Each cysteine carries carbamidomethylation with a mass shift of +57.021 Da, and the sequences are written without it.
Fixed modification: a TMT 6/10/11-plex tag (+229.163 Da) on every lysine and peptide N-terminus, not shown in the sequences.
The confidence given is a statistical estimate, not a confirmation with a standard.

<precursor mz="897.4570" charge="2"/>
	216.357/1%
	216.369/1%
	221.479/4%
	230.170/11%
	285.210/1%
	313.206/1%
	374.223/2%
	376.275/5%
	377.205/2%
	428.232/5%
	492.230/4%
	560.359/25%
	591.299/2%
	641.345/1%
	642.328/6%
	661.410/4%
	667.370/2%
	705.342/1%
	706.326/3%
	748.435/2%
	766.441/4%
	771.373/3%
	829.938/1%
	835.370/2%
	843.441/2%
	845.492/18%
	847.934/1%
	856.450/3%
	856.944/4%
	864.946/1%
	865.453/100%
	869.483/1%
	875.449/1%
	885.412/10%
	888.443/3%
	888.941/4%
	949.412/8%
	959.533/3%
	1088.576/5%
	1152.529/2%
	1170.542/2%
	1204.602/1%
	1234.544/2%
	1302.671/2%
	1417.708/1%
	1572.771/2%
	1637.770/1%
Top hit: M(ox)N(deam)VDENPSTPSK (0.99)
Formula: C69[13C]8H126N16[15N]2O28S; Taxon: Oceanidesulfovibrio marinus; Observed mass: 1792.899 Da
Assigned peaks: prec-CH4SO²⁺ 865.453; y3 560.359; y6 845.492; cleaved tag 230.170; b6-CH4SO 885.412; b6 949.412; b4-CH4SO 642.328; y8 1088.576; b2-CH4SO 428.232; y1 376.275; b2 492.230; prec-NH3²⁺ 888.941; y4 661.410; y7 959.533; b4 706.326; b5-CH4SO 771.373; prec-H2O²⁺ 888.443; b9-CH4SO 1170.542; y5 748.435; b1 377.205; b5 835.370; b9 1234.544; b3 591.299; y10 1302.671; y11 1417.708

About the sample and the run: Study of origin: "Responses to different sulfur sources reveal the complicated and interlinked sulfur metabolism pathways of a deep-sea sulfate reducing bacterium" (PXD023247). The sample derives from Oceanidesulfovibrio marinus. Sample details: run type: fraction series; strain: CS1; material: cells. Proteins were proteolysed with trypsin. Instrument: Q Exactive Plus; fragmentation: HCD.